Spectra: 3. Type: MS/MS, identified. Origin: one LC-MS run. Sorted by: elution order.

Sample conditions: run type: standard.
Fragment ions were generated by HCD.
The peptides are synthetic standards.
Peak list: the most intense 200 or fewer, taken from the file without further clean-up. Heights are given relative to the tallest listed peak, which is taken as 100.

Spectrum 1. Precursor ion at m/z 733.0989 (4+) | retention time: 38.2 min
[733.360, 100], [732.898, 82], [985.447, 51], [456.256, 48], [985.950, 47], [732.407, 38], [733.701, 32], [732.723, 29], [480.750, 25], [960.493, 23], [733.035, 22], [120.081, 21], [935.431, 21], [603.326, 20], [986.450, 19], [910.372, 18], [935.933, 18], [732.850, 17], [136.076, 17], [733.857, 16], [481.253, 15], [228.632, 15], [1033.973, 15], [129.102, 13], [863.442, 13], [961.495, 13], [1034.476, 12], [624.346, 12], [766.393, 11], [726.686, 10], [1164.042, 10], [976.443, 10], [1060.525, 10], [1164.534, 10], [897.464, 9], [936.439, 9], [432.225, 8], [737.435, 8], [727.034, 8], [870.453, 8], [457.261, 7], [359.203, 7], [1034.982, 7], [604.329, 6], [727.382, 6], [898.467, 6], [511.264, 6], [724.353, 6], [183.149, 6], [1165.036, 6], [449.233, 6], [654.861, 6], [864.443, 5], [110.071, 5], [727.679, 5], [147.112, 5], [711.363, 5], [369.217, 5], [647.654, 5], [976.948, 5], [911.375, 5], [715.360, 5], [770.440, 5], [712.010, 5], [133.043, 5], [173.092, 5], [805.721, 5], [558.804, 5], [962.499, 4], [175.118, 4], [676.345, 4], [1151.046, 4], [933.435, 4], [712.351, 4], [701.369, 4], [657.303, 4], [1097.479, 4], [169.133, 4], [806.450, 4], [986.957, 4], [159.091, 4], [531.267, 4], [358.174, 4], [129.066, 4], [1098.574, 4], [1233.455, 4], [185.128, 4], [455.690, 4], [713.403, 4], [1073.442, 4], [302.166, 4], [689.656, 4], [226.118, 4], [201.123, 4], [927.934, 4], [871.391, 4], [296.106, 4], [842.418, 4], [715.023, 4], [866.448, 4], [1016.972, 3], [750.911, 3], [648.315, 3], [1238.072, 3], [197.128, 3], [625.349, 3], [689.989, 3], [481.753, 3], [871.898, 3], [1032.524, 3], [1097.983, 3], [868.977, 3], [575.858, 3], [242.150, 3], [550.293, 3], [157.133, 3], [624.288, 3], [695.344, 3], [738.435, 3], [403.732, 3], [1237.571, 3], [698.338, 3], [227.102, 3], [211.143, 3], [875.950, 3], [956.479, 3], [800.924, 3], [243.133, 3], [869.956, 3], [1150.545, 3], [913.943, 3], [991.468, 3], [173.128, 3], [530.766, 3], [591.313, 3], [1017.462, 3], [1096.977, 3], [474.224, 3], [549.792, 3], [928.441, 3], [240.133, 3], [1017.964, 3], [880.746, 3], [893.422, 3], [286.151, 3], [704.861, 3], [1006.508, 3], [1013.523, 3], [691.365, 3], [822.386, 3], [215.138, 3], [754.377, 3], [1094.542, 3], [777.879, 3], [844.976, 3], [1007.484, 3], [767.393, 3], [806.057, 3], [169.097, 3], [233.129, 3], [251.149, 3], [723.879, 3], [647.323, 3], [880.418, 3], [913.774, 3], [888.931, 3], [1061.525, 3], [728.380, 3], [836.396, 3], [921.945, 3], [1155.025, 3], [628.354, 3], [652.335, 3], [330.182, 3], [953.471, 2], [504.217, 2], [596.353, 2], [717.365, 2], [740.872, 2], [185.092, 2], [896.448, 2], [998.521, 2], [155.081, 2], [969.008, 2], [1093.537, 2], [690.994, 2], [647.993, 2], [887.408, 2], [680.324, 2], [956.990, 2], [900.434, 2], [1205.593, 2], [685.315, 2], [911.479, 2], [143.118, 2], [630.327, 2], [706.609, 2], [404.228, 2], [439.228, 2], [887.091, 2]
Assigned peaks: 110.071 -> Imm-H, 120.081 -> Imm-F, 133.043 -> Imm-C(cam), 136.076 -> Imm-Y, 175.118 -> y_1, 185.092 -> internal-PS, 226.118 -> internal-PQ, 227.102 -> internal-PE, 228.632 -> y_4²⁺, 242.150 -> internal-QI, 286.151 -> b_2, 302.166 -> y_5²⁺, 358.174 -> internal-PPY, 359.203 -> y_3, 369.217 -> b_6²⁺, 432.225 -> y_7²⁺, 439.228 -> y_4-NH3, 449.233 -> b_7²⁺, 456.256 -> y_4, 457.261 -> y_4 iso1, 480.750 -> y_8²⁺, 481.253 -> y_8²⁺ iso1, 481.753 -> y_8²⁺ iso2, 511.264 -> b_4, 530.766 -> b_8²⁺, 531.267 -> b_8²⁺ iso1, 596.353 -> a_5, 603.326 -> y_5, 604.329 -> y_5 iso1, 624.346 -> b_5, 625.349 -> b_5 iso1, 657.303 -> b_16³⁺, 689.656 -> b_17³⁺, 689.989 -> b_17³⁺ iso1, 737.435 -> b_6, 738.435 -> b_6 iso1, 766.393 -> y_6, 767.393 -> y_6 iso1, 822.386 -> y_14²⁺, 863.442 -> y_7, 864.443 -> y_7 iso1, 871.391 -> b_14²⁺, 871.898 -> b_14²⁺ iso1, 897.464 -> b_7, 898.467 -> b_7 iso1, 927.934 -> b_15²⁺, 928.441 -> b_15²⁺ iso1, 935.431 -> y_16²⁺, 935.933 -> y_16²⁺ iso1, 936.439 -> y_16²⁺ iso2, 960.493 -> y_8, 961.495 -> y_8 iso1, 962.499 -> y_8 iso2, 976.443 -> b_16-H2O²⁺, 976.948 -> b_16-H2O²⁺ iso1, 985.447 -> b_16²⁺, 985.950 -> b_16²⁺ iso1, 986.450 -> b_16²⁺ iso2, 986.957 -> b_16²⁺ iso3, 1016.972 -> y_17²⁺, 1032.524 -> a_8, 1033.973 -> b_17²⁺, 1034.476 -> b_17²⁺ iso1, 1034.982 -> b_17²⁺ iso2, 1060.525 -> b_8, 1061.525 -> b_8 iso1, 1096.977 -> y_18²⁺, 1097.479 -> y_18²⁺ iso1, 1097.983 -> y_18²⁺ iso2, 1155.025 -> b_19-H2O²⁺, 1164.042 -> b_19²⁺, 1164.534 -> b_19²⁺ iso1, 1165.036 -> b_19²⁺ iso2, 1237.571 -> b_20²⁺, 1238.072 -> b_20²⁺ iso1
Putative IDs:
* ERPQIIC[+57.0215]YPETGHC[+57.0215]IDPPYFPPSR, probability 99%
Order not fixed by the main ion series: E1-R2, P3-Q4, P9-E10, T11-C14, P22-S23

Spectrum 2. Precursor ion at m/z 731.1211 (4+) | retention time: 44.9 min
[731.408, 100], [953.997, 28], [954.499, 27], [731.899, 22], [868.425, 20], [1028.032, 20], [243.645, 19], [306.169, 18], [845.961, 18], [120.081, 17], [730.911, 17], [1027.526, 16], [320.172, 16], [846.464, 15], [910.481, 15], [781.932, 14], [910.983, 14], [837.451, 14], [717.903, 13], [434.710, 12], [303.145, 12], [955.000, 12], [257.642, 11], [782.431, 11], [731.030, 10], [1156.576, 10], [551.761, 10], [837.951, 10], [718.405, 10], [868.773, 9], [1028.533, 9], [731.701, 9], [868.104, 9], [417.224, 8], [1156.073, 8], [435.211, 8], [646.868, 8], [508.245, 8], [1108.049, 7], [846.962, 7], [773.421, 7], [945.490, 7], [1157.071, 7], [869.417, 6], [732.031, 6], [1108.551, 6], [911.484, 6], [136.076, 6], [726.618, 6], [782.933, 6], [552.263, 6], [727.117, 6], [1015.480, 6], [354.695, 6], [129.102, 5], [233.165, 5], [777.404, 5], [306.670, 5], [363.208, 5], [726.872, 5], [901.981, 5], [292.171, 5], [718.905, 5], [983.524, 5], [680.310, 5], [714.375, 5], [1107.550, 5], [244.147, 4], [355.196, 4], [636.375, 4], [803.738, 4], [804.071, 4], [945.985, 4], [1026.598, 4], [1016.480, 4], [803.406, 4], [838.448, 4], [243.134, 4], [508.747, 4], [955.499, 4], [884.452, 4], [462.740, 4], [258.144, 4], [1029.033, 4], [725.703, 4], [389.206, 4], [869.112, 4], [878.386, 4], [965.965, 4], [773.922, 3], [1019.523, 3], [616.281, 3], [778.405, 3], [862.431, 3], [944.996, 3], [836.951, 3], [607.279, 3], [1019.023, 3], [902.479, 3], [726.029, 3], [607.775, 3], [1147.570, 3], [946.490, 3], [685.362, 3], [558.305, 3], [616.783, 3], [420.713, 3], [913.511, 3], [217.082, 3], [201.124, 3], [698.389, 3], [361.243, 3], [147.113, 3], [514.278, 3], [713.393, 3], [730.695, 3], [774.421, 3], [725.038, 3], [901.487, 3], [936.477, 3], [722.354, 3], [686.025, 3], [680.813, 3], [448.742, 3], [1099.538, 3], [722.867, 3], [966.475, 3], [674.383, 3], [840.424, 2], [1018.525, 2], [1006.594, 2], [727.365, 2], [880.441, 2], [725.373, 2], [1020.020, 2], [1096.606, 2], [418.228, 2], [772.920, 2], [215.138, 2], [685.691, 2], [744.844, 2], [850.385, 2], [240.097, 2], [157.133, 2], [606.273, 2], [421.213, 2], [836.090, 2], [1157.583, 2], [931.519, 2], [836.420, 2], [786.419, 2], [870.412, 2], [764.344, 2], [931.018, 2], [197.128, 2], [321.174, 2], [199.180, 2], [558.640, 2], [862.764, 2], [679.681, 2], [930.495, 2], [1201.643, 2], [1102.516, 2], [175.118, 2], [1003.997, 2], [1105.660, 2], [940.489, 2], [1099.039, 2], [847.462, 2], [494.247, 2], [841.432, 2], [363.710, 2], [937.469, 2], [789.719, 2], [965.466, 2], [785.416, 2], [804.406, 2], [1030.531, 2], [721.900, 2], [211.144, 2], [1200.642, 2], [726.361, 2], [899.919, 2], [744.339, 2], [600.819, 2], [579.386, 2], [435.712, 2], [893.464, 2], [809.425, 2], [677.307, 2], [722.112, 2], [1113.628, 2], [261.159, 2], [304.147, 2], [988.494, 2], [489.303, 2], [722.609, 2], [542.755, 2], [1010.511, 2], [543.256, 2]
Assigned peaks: 120.081 -> Imm-F, 129.102 -> y_1-H2O, 136.076 -> Imm-Y, 147.113 -> y_1, 197.128 -> internal-TL-H2O, 215.138 -> internal-TL, 217.082 -> internal-SE, 233.165 -> internal-LF-CO, 257.642 -> b_4²⁺, 258.144 -> internal-EK, 261.159 -> internal-LF, 303.145 -> b_2-NH3, 304.147 -> b_2-NH3 iso1, 306.169 -> b_5²⁺, 306.670 -> b_5²⁺ iso1, 320.172 -> b_2, 321.174 -> b_2 iso1, 354.695 -> b_6²⁺, 355.196 -> b_6²⁺ iso1, 361.243 -> y_3, 417.224 -> b_3, 418.228 -> b_3 iso1, 434.710 -> b_7²⁺, 435.211 -> b_7²⁺ iso1, 435.712 -> b_7²⁺ iso2, 489.303 -> y_4, 508.245 -> b_8²⁺, 508.747 -> b_8²⁺ iso1, 514.278 -> b_4, 542.755 -> b_9-H2O²⁺, 543.256 -> b_9-H2O²⁺ iso1, 551.761 -> b_9²⁺, 552.263 -> b_9²⁺ iso1, 607.279 -> b_10-H2O²⁺, 607.775 -> b_10-H2O²⁺ iso1, 616.281 -> b_10²⁺, 616.783 -> b_10²⁺ iso1, 636.375 -> y_5, 674.383 -> y_11²⁺, 680.310 -> b_11²⁺, 680.813 -> b_11²⁺ iso1, 685.362 -> y_17³⁺, 685.691 -> y_17³⁺ iso1, 686.025 -> y_17³⁺ iso2, 717.903 -> y_12²⁺, 718.405 -> y_12²⁺ iso1, 718.905 -> y_12²⁺ iso2, 726.618 -> p-H2O⁴⁺, 726.872 -> p-H2O⁴⁺ iso1, 727.117 -> p-H2O⁴⁺ iso2, 727.365 -> p-H2O⁴⁺ iso3, 744.339 -> b_12²⁺, 744.844 -> b_12²⁺ iso1, 772.920 -> y_13-H2O²⁺, 773.421 -> y_13-NH3²⁺, 773.922 -> y_13-NH3²⁺ iso1, 774.421 -> y_13-NH3²⁺ iso2, 781.932 -> y_13²⁺, 782.431 -> y_13²⁺ iso1, 782.933 -> y_13²⁺ iso2, 803.406 -> y_20³⁺, 803.738 -> y_20³⁺ iso1, 804.071 -> y_20³⁺ iso2, 804.406 -> y_20³⁺ iso3, 836.951 -> y_14-H2O²⁺, 837.451 -> y_14-NH3²⁺, 837.951 -> y_14-NH3²⁺ iso1, 838.448 -> y_14-NH3²⁺ iso2, 845.961 -> y_14²⁺, 846.464 -> y_14²⁺ iso1, 846.962 -> y_14²⁺ iso2, 847.462 -> y_14²⁺ iso3, 868.104 -> y_22³⁺, 910.481 -> y_15²⁺, 910.983 -> y_15²⁺ iso1, 911.484 -> y_15²⁺ iso2, 944.996 -> y_16-H2O²⁺, 945.490 -> y_16-NH3²⁺, 945.985 -> y_16-NH3²⁺ iso1, 946.490 -> y_16-NH3²⁺ iso2, 953.997 -> y_16²⁺, 954.499 -> y_16²⁺ iso1, 955.000 -> y_16²⁺ iso2, 955.499 -> y_16²⁺ iso3, 1006.594 -> y_8, 1015.480 -> b_8, 1016.480 -> b_8 iso1, 1018.525 -> y_17-H2O²⁺, 1019.023 -> y_17-NH3²⁺, 1019.523 -> y_17-NH3²⁺ iso1, 1020.020 -> y_17-NH3²⁺ iso2, 1027.526 -> y_17²⁺, 1028.032 -> y_17²⁺ iso1, 1028.533 -> y_17²⁺ iso2, 1029.033 -> y_17²⁺ iso3, 1099.039 -> y_18-NH3²⁺, 1099.538 -> y_18-NH3²⁺ iso1, 1102.516 -> b_9, 1105.660 -> y_9, 1107.550 -> y_18²⁺, 1108.049 -> y_18²⁺ iso1, 1108.551 -> y_18²⁺ iso2, 1147.570 -> y_19-NH3²⁺, 1156.073 -> y_19²⁺, 1156.576 -> y_19²⁺ iso1, 1157.071 -> y_19²⁺ iso2
Putative IDs:
* YRPPPPC[+57.0215]FSEQQSNQVEKLFQTLK, probability 99%
Order not fixed by the main ion series: Y1-R2, N14-Q15, E17-L19, T22-L23

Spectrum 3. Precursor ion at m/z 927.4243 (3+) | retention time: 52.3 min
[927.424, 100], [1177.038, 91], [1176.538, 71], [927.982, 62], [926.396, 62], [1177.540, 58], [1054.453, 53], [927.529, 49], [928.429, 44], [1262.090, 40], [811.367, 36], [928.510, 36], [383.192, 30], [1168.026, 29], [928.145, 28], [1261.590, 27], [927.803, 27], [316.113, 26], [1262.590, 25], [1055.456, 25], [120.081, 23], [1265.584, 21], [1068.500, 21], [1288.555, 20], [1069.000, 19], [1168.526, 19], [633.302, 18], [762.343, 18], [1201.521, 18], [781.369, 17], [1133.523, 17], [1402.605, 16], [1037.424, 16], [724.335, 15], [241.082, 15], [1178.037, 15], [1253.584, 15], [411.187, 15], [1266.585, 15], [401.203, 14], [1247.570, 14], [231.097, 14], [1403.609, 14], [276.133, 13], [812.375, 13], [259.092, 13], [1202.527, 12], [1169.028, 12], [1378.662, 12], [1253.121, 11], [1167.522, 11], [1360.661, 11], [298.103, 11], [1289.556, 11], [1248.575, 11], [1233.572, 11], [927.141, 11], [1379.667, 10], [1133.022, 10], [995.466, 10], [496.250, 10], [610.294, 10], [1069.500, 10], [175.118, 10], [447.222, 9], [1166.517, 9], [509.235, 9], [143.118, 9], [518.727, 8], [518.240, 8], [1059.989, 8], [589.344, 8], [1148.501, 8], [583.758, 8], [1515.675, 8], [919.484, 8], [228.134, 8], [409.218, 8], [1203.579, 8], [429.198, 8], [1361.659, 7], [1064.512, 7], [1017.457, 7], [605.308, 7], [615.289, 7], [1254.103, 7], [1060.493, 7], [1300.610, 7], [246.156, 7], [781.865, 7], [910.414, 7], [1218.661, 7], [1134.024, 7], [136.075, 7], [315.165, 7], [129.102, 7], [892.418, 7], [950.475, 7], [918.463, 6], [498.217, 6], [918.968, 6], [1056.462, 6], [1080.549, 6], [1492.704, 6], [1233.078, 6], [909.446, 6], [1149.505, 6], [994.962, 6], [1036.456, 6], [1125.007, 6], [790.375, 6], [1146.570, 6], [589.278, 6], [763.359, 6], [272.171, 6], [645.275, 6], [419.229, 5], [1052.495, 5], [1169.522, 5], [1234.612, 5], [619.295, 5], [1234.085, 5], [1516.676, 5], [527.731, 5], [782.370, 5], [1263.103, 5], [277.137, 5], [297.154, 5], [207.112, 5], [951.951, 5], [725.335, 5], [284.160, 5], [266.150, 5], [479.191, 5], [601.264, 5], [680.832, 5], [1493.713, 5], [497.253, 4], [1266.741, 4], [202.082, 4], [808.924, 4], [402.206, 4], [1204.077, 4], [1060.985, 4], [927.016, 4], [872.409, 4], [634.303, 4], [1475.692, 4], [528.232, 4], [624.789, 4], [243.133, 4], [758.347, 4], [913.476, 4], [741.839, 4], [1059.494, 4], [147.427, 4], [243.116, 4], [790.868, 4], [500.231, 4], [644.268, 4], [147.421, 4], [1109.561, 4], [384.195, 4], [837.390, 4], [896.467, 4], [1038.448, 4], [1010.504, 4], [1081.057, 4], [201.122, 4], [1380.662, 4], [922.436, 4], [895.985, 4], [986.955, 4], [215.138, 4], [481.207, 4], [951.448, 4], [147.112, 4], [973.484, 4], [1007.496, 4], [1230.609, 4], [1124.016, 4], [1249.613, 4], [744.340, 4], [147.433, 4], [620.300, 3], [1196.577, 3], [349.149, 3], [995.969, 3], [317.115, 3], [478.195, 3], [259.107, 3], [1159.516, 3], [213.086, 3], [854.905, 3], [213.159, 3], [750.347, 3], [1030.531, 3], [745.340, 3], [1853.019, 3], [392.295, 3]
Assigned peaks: 120.081 -> Imm-F, 136.075 -> Imm-Y, 175.118 -> y_1, 201.122 -> internal-IS, 202.082 -> internal-NS, 213.159 -> internal-VL, 228.134 -> internal-LN, 231.097 -> a_2, 241.082 -> b_2-H2O, 246.156 -> y_2, 259.092 -> b_2, 276.133 -> internal-FQ, 277.137 -> internal-FQ iso1, 297.154 -> internal-LNS-H2O, 298.103 -> b_3-H2O, 315.165 -> internal-LNS, 316.113 -> b_3, 317.115 -> b_3 iso1, 349.149 -> internal-NSF, 401.203 -> a_4, 402.206 -> a_4 iso1, 409.218 -> y_3, 411.187 -> b_4-H2O, 429.198 -> b_4, 478.195 -> internal-SFQD, 479.191 -> internal-NNSY, 496.250 -> y_4, 497.253 -> y_4 iso1, 498.217 -> b_5-H2O, 509.235 -> b_9-H2O²⁺, 518.240 -> b_9²⁺, 518.727 -> y_9-H2O²⁺, 527.731 -> y_9²⁺, 528.232 -> y_9²⁺ iso1, 583.758 -> b_10²⁺, 601.264 -> y_10²⁺, 610.294 -> y_5, 624.789 -> b_11-NH3²⁺, 633.302 -> b_11²⁺, 645.275 -> b_6, 680.832 -> b_12-H2O²⁺, 724.335 -> y_6, 725.335 -> y_6 iso1, 758.347 -> y_13²⁺, 781.369 -> b_14-H2O²⁺, 781.865 -> b_14-H2O²⁺ iso1, 782.370 -> b_14-H2O²⁺ iso2, 790.375 -> b_14²⁺, 811.367 -> y_7, 812.375 -> y_7 iso1, 854.905 -> b_15-H2O²⁺, 927.424 -> p³⁺, 951.448 -> y_16²⁺, 951.951 -> y_16²⁺ iso1, 994.962 -> y_17²⁺, 995.466 -> y_17²⁺ iso1, 995.969 -> y_17²⁺ iso2, 1017.457 -> b_9-H2O, 1037.424 -> y_9-NH3, 1054.453 -> y_9, 1055.456 -> y_9 iso1, 1056.462 -> y_9 iso2, 1059.494 -> y_18-H2O²⁺, 1059.989 -> y_18-NH3²⁺, 1060.493 -> y_18-NH3²⁺ iso1, 1068.500 -> y_18²⁺, 1069.000 -> y_18²⁺ iso1, 1069.500 -> y_18²⁺ iso2, 1124.016 -> y_19-H2O²⁺, 1133.022 -> y_19²⁺, 1133.523 -> y_19²⁺ iso1, 1134.024 -> y_19²⁺ iso2, 1148.501 -> b_10-H2O, 1149.505 -> b_10-H2O iso1, 1166.517 -> b_10, 1167.522 -> y_20-H2O²⁺, 1168.026 -> y_20-NH3²⁺, 1168.526 -> y_20-NH3²⁺ iso1, 1169.028 -> y_20-NH3²⁺ iso2, 1169.522 -> y_20-NH3²⁺ iso3, 1176.538 -> y_20²⁺, 1177.038 -> y_20²⁺ iso1, 1177.540 -> y_20²⁺ iso2, 1178.037 -> y_20²⁺ iso3, 1201.521 -> y_10, 1202.527 -> y_10 iso1, 1233.078 -> y_21²⁺, 1233.572 -> y_21²⁺ iso1, 1247.570 -> b_11-H2O, 1248.575 -> b_11-H2O iso1, 1261.590 -> y_22²⁺, 1262.090 -> y_22²⁺ iso1, 1262.590 -> y_22²⁺ iso2, 1265.584 -> b_11, 1266.585 -> b_11 iso1, 1288.555 -> y_11, 1289.556 -> y_11 iso1, 1360.661 -> b_12-H2O, 1361.659 -> b_12-H2O iso1, 1378.662 -> b_12, 1379.667 -> b_12 iso1, 1380.662 -> b_12 iso2, 1402.605 -> y_12, 1403.609 -> y_12 iso1, 1475.692 -> b_13-NH3, 1492.704 -> b_13, 1493.713 -> b_13 iso1, 1515.675 -> y_13, 1516.676 -> y_13 iso1
Putative IDs:
* EEGISEFSRMVLNSFQDSNNSYAR, probability 99%
Order not fixed by the main ion series: Q16-D17